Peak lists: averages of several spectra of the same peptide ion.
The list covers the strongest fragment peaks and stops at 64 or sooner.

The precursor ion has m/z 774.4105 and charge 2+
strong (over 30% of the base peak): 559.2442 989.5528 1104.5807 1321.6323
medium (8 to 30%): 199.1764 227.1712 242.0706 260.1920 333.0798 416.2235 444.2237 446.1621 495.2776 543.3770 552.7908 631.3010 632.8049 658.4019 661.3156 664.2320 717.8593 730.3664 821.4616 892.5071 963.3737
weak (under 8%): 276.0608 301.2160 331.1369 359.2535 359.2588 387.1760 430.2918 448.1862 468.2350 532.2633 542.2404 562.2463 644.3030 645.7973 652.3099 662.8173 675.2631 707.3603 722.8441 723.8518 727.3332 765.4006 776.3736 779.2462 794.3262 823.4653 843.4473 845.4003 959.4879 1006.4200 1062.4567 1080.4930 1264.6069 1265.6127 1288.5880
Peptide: LIGC[+57.0215]DPAYDLAVLK
Confidence in the match: secure
Formula: C70H114N16O21S | Calculated monoisotopic mass: 1546.8065 Da | Matched intensity: 78% | Backbone bonds with an ion: 12 of 13
Peaks accounted for:
y2+	260.19
y3+	359.26
y4+	430.29
y5+	543.38
y6+	658.40
y7+	821.46
y8+	892.51
y9+	989.55
y9++	495.28
y10+	1104.58
y10++	552.79
y11+	1264.61
y11++	632.80
y12+	1321.63
y12++	661.32
y13++	717.86
b2+	227.17
b4+	444.22
b5+	559.24
b7+	727.33
y12-H2O++	652.31
a2+	199.18
a4+	416.22
int. C[+57.0215]D	276.06
int. IGC[+57.0215]	331.14
int. GC[+57.0215]D	333.08
int. IGC[+57.0215]D	446.16
int. PAYDLA	631.30
y11+ iso1	1265.61

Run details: The sample was sourced from Zea mays. Fragmentation = CID.